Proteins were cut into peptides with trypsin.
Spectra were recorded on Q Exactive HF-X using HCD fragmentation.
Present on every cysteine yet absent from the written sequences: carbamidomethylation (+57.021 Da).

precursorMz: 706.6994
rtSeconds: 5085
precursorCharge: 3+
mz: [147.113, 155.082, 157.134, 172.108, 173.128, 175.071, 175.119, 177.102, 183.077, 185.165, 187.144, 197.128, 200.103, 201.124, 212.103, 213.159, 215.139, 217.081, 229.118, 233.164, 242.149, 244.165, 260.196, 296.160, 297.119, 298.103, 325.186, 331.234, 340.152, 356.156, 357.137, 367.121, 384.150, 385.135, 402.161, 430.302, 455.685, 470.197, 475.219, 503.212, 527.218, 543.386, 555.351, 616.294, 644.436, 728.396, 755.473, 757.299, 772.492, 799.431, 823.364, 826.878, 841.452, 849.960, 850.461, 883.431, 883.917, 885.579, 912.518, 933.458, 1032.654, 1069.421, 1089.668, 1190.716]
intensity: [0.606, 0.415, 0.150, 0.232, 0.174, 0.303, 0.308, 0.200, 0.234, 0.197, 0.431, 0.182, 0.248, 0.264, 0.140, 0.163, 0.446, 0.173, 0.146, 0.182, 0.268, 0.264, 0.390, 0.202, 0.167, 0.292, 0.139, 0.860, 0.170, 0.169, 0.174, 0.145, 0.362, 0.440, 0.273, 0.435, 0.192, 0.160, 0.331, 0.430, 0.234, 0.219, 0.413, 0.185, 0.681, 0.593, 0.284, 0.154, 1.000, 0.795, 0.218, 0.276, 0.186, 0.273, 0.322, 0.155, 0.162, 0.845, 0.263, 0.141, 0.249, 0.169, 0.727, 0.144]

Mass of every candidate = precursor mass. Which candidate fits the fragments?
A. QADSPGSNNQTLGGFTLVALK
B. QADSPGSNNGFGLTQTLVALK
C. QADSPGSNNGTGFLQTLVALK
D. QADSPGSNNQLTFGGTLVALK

It is C, QADSPGSNNGTGFLQTLVALK. Match counts for b and y ions: 9 for A, 11 for B, 13 for C and 9 for D.

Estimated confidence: 99%
Fragment ions:
  147.113 y1
  155.082 int PG
  172.108 a2
  183.077 b2-NH3
  185.165 int LV-CO
  187.144 int TL-CO
  197.128 int TL-H2O
  200.103 b2
  213.159 int LV
  215.139 int TL
  242.149 int LQ
  260.196 y2
  297.119 b3-H2O
  298.103 b3-NH3
  331.234 y3
  356.156 int PGSN
  384.150 b4-H2O
  385.135 b4-NH3
  402.161 b4
  430.302 y4
  470.197 int PGSNN
  527.218 int PGSNNG
  543.386 y5
  644.436 y6
  755.473 y7-NH3
  772.492 y7
  849.960 y17-H2O^2
  850.461 y17-NH3^2
  885.579 y8
  1032.654 y9
  1069.421 b12-NH3
  1089.668 y10
  1190.716 y11